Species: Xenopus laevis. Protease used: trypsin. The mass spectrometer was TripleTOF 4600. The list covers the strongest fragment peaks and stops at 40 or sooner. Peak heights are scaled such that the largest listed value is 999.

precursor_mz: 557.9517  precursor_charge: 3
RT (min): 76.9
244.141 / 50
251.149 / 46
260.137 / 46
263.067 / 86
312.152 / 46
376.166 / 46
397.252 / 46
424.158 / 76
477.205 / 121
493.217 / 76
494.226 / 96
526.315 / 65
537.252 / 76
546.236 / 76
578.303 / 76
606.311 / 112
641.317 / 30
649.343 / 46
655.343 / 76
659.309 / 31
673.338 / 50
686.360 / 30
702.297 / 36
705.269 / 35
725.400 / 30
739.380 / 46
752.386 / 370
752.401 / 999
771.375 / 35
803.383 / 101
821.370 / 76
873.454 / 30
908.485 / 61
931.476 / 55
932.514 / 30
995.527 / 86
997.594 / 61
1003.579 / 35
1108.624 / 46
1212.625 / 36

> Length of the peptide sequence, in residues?
It has 15 residues.

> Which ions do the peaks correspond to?
263.067 b2, 397.252 y3, 477.205 b4, 655.343 y5, 659.309 b6-H2O, 752.386 y6, 821.370 b8, 908.485 y8, 995.527 y9

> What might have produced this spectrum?
1. M(ox)DITSISGVPEEHIK - 85%
2. M(ox)DISTISGVPEEHIK - 10%

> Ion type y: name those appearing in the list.
y3, y5, y6, y8 and y9.

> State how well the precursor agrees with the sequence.
With a calculated m/z of 557.9468, the error comes to +8.8 ppm.